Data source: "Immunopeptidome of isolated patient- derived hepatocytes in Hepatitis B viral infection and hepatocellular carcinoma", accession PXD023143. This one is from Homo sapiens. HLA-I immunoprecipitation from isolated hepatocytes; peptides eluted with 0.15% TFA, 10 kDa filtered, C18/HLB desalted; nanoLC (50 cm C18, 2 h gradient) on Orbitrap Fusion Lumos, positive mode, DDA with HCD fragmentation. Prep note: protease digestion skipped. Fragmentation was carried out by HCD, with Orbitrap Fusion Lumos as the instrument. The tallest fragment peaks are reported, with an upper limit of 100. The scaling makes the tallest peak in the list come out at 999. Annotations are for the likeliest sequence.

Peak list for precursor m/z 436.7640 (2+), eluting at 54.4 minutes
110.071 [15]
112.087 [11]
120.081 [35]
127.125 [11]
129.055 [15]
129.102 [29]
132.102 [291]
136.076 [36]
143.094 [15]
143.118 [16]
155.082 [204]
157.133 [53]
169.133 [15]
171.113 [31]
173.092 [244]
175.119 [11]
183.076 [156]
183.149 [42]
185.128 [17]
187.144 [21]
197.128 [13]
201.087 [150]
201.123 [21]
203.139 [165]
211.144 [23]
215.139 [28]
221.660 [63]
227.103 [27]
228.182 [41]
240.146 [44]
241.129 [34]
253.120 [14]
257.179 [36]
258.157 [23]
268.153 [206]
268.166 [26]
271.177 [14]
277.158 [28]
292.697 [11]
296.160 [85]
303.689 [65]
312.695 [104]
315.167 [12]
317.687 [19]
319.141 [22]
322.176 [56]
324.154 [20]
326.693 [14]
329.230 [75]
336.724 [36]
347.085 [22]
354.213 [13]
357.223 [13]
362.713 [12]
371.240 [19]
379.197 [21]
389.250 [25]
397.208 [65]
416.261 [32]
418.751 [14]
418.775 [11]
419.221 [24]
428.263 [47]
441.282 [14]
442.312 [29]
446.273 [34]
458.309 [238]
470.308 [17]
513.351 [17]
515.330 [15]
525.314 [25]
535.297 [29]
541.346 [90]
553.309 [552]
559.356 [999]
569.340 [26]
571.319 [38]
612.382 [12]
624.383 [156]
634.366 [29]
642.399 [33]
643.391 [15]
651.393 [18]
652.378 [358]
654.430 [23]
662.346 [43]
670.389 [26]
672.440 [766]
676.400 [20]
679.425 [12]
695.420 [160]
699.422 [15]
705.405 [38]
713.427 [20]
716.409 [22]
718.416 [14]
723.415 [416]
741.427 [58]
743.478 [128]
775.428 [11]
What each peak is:
132.102,y1
203.139,y2
458.309,y4
559.356,y5
672.440,y6
336.724,y6++
743.478,y7
201.087,b2
571.319,b5
670.389,b6
741.427,b7
185.128,y2-H2O
441.282,y4-NH3
541.346,y5-H2O
271.177,y5-H2O++
654.430,y6-H2O
183.076,b2-H2O
296.160,b3-H2O
397.208,b4-H2O
553.309,b5-H2O
277.158,b5-H2O++
652.378,b6-H2O
326.693,b6-H2O++
723.415,b7-H2O
173.092,a2
713.427,a7
143.118,int VA-CO
171.113,int VA
187.144,int LT-CO
197.128,int LT-H2O
215.139,int LT
240.146,int TR-H2O
258.157,int TR
357.223,int TRV
371.240,int LTR
428.263,int TRVA
470.308,int LTRV
112.087,immonium R-NH3
Assignment: EALTRVAL 99%
PTMs: none; Chemical formula: C38H69N11O12; Monoisotopic mass: 871.5127 Da; Precursor error: +0.8 ppm; Bonds covered: 7 of 7; Species: Homo sapiens; Residues the ladder does not order: none